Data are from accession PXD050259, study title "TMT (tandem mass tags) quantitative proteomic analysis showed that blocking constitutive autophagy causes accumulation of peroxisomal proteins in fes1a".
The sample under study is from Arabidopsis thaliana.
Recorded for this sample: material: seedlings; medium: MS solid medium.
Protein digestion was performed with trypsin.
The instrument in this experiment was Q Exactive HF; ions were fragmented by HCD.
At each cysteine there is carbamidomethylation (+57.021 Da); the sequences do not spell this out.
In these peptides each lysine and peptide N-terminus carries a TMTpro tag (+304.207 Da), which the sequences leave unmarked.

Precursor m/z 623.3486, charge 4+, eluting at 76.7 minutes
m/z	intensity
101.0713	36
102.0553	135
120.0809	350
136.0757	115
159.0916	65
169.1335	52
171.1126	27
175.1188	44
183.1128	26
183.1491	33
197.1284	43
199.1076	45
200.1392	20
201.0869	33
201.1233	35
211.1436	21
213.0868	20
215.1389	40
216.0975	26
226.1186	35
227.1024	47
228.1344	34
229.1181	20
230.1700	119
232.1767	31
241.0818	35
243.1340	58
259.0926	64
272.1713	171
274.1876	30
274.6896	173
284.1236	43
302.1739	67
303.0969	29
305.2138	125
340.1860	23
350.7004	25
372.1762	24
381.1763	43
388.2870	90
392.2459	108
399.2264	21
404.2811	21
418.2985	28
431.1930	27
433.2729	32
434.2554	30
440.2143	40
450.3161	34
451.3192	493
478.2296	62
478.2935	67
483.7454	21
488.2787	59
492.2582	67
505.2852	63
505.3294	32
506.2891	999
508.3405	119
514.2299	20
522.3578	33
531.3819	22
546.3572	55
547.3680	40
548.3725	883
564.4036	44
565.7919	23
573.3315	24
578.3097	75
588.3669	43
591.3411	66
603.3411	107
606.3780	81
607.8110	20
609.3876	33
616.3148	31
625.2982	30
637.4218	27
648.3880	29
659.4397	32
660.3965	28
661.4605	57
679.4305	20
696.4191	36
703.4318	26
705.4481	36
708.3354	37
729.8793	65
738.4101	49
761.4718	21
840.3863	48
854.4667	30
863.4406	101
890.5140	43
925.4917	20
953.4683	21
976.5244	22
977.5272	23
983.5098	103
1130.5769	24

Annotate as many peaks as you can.
E immonium = 102.0553; F immonium = 120.0809; LP-CO internal = 183.1491; NL-CO internal = 200.1392; LP internal = 211.1436; LE-CO internal = 215.1389; TN internal = 216.0975; NL internal = 228.1344; EE-H2O internal = 241.0818; LE internal = 243.1340; EE internal = 259.0926; y2++ = 274.6896; PGE internal = 284.1236; cleaved tag = 305.2138; LEE internal = 372.1762; PPGE internal = 381.1763; b1+ = 392.2459; PGEF internal = 431.1930; y1+ = 451.3192; PPPGE internal = 478.2296; a2+ = 478.2935; b2-H2O+ = 488.2787; b2+ = 506.2891; y2+ = 548.3725; b3+ = 603.3411; PPPGEF internal = 625.2982; y3+ = 661.4605; b6+ = 854.4667; b7+ = 983.5098; b8+ = 1130.5769

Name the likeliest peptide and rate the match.
SNPPPGEFTNLEEILPK
Assignment confidence: near certain, 99%
Not ruled out: -

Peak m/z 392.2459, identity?
The annotation at m/z 392.2459 is b1+, which stands for the first residue (S), charge 1+.